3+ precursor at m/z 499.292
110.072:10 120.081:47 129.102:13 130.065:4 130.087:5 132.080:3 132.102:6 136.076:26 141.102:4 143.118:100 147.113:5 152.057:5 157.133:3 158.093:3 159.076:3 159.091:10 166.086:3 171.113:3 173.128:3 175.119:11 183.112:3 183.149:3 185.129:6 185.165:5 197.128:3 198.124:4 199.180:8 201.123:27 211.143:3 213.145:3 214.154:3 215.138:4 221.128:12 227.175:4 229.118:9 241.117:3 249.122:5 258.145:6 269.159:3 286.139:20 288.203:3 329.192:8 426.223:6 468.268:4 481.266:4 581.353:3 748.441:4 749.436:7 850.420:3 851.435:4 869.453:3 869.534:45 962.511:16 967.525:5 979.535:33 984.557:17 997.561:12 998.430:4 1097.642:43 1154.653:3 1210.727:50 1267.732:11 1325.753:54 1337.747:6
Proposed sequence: [+57.0215]-IDILDSALLRPGR (75%); ID[+57.0215]ILDSALLRPGR (10%)
The doubt is over which residue is modified.
From protein: 26S proteasome regulatory subunit 8 (Psmc5, P62196)
Neutral mass: 1494.854 Da
Identified fragments for the first candidate: 143.118: a1, 157.133: int(AL-28), 158.093: y1-17, 159.076: int(SA), 171.113: b1, 175.119: y1, 185.129: int(AL), 199.180: int(IL-28), 201.123: int(DI-28), 227.175: int(IL), 229.118: int(DI), 258.145: a2, 286.139: b2, 329.192: y3, 468.268: y4-17, 581.353: y5-17, 869.534: y8, 967.525: y9-17, 984.557: y9, 1097.642: y10, 1210.727: y11, 1325.753: y12

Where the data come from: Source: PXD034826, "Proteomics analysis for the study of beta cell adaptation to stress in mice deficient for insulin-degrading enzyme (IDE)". organism=Mus musculus. Recorded for this sample: strain: NOD; material: pancreatic islets. The proteins were cleaved with trypsin. Tandem mass spectra were obtained on timsTOF. The software merged each recognised isotope cluster into one peak at charge 1.